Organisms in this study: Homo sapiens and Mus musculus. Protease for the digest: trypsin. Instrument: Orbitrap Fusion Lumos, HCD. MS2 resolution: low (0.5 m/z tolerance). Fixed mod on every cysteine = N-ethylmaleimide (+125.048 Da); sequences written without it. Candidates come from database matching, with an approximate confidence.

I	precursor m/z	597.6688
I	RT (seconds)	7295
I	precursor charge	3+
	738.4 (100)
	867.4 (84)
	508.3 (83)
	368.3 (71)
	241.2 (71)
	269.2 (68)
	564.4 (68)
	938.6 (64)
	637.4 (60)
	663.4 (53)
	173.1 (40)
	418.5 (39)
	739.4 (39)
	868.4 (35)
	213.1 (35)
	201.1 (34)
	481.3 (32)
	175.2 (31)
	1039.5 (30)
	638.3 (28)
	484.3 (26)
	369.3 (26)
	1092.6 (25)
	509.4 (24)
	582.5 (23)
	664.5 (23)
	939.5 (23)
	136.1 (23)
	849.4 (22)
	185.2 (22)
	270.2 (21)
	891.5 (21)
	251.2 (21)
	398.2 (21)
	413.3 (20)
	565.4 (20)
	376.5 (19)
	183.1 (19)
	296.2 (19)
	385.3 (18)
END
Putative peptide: [Acetyl]-LLVITVATAETEGYLR, leaning, 80%
Measured neutral mass: 1789.985 Da
Marked peaks: {"y(1)": 175.2, "y(4)": 508.3, "y(5)": 637.4, "y(6)": 738.4, "y(7)": 867.4, "y(8)": 938.6, "y(9)": 1039.5, "b(2)": 269.2, "b(3)": 368.3, "b(4)": 481.3, "b(5)": 582.5, "y(7)-H2O": 849.4, "y(10)-H2O": 1092.6, "b(2)-H2O": 251.2, "b(5)-H2O": 564.4, "b(8)-H2O++": 418.5, "a(2)": 241.2, "immonium Y": 136.1, "y(4) M+1": 509.4, "b(5)-H2O M+1": 565.4, "y(5) M+1": 638.3, "y(6) M+1": 739.4, "y(7) M+1": 868.4, "y(8) M+1": 939.5}